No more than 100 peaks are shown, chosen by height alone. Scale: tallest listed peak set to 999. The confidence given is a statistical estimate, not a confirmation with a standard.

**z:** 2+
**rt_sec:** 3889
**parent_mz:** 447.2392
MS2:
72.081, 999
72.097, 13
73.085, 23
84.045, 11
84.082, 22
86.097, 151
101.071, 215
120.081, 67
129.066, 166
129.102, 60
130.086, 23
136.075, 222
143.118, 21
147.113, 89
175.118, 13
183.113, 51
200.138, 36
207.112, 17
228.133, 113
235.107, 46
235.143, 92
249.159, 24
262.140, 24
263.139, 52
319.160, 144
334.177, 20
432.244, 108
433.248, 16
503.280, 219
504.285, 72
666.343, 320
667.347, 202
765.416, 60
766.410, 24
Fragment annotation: 147.113 y1 +K; 262.140 y2 +D; 319.160 y3 +G; 432.244 y4 +L; 503.280 y5 +A; 666.343 y6 +Y; 765.416 y7 +V; 129.066 b2 +GA; 228.133 b3 +V; 129.102 y1-H2O; 130.086 y1-NH3; 101.071 a2; 200.138 a3; 207.112 internal YA-CO; 235.107 internal YA; 235.143 internal VY-CO; 263.139 internal VY; 334.177 internal AVY; 72.081 imm(V); 84.082 imm(K-NH3); 86.097 imm(L/I); 136.075 imm(Y); 73.085 imm(V) isotope; 433.248 y4 isotope; 504.285 y5 isotope; 667.347 y6 isotope
Proposed sequence: GAVYALGDK
Probability: 99%
PTMs: none | Elemental formula: C40H64N10O13 | Matched intensity: 94% | Observed mass: 892.464 Da

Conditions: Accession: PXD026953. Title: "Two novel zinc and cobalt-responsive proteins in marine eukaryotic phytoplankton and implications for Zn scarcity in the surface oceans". Protease for the digest: trypsin. MS used: Q Exactive.